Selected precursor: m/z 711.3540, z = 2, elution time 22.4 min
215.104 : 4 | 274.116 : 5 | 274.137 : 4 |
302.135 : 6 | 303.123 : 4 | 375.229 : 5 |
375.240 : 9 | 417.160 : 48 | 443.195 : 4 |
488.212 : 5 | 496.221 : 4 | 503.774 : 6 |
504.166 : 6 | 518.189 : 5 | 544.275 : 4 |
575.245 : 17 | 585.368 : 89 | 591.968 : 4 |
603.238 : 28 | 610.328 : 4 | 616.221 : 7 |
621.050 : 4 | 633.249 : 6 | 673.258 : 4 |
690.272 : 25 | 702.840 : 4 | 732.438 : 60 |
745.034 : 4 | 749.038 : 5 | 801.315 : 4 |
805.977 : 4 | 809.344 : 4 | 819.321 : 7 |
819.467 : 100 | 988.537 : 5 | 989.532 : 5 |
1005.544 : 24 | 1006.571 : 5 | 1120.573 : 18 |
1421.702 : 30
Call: SDVDWSFPITVR [very high, 99%]
Modified residues: none; Chemical formula: C65H96N16O20; Share of listed intensity explained: 84%; Bond coverage: 7 of 11; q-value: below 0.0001; Source protein: ABC transporter related (Amuc_0055, B2ULB2); Protein positions: 104-115; Protein's organism: Akkermansia muciniphila
Annotation: 274.116: int WS, 274.137: a3, 302.135: b3, 375.240: y3, 417.160: b4, 488.212: int VDWS, 575.245: a5, 585.368: y5, 603.238: b5, 610.328: y10^2, 690.272: b6, 702.840: prec-17^2, 732.438: y6, 819.321: b7-18, 819.467: y7, 988.537: y8-17, 989.532: y8-17+i, 1005.544: y8, 1120.573: y9, 1421.702: prec

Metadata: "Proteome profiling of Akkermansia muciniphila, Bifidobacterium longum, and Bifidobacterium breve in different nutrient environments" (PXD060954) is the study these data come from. The specimen is from Akkermansia muciniphila ATCC BAA-835. Sample details: strain: ATCC BAA-835; treatment: monoculture; medium: BHI base medium; material: cell pellet; time: 24 h. Protease for the digest: trypsin. The mass spectrometer used for acquisition was timsTOF Pro.